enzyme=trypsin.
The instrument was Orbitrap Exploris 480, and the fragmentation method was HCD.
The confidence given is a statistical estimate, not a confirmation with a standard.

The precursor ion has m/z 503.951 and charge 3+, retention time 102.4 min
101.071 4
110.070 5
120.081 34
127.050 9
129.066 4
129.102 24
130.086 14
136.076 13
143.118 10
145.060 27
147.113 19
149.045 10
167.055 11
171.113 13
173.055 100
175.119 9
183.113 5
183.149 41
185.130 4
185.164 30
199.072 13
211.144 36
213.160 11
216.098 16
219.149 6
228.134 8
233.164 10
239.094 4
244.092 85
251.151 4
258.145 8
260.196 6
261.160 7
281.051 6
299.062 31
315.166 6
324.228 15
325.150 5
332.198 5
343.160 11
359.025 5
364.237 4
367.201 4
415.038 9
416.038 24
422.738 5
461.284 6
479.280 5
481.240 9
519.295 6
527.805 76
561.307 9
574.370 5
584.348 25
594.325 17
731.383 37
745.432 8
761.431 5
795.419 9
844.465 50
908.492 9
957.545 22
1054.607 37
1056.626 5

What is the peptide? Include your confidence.
DGAVLPILHLNGYK - confident, 99%

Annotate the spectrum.
101.071 -> internal GA-28 | 110.070 -> imm. H | 129.066 -> internal GA | 129.102 -> y1-18 | 130.086 -> y1-17 | 136.076 -> imm. Y | 143.118 -> internal AV-28 | 145.060 -> a2 | 147.113 -> y1 | 171.113 -> internal AV | 173.055 -> b2 | 183.149 -> internal LP-28 | 185.164 -> internal VL-28 | 211.144 -> internal LP | 213.160 -> internal VL | 216.098 -> a3 | 228.134 -> internal LN | 244.092 -> b3 | 251.151 -> internal LH | 315.166 -> a4 | 324.228 -> internal LPI | 325.150 -> b4-18 | 343.160 -> b4 | 364.237 -> internal ILH | 367.201 -> y3 | 422.738 -> y7(2+) | 461.284 -> internal PILH | 479.280 -> y8(2+) | 481.240 -> y4 | 519.295 -> y9-17(2+) | 527.805 -> y9(2+) | 574.370 -> internal PILHL | 584.348 -> y10(2+) | 594.325 -> y5 | 731.383 -> y6 | 844.465 -> y7 | 957.545 -> y8 | 1054.607 -> y9